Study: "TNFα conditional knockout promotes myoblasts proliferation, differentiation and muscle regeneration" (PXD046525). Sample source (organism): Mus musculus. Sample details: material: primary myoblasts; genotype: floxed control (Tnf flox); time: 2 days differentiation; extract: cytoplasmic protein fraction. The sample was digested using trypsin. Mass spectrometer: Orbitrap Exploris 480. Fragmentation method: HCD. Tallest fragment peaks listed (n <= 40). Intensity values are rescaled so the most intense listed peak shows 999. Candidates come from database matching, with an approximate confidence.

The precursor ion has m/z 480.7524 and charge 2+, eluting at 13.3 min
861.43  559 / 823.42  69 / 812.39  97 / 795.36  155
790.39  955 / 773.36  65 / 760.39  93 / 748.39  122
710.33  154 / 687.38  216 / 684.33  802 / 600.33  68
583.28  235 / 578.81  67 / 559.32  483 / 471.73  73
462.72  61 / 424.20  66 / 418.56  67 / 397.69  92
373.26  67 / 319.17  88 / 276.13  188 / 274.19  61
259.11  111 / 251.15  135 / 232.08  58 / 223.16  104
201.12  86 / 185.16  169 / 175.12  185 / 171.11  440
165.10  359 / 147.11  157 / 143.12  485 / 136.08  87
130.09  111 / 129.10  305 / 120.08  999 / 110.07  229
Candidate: VACQGEVVR 0.99
Chemical formula: C39H69N13O13S
Cleavages seen: 7 of 8
Precursor neutral mass: 959.490 Da
Order not shown by the fragments: G5-E6
Fragment ions: {"143.12": "a2+", "171.11": "b2+", "175.12": "y1+", "274.19": "y2+", "373.26": "y3+", "559.32": "y5+", "687.38": "y6+", "773.36": "y7-NH3+", "790.39": "y7+", "861.43": "y8+"}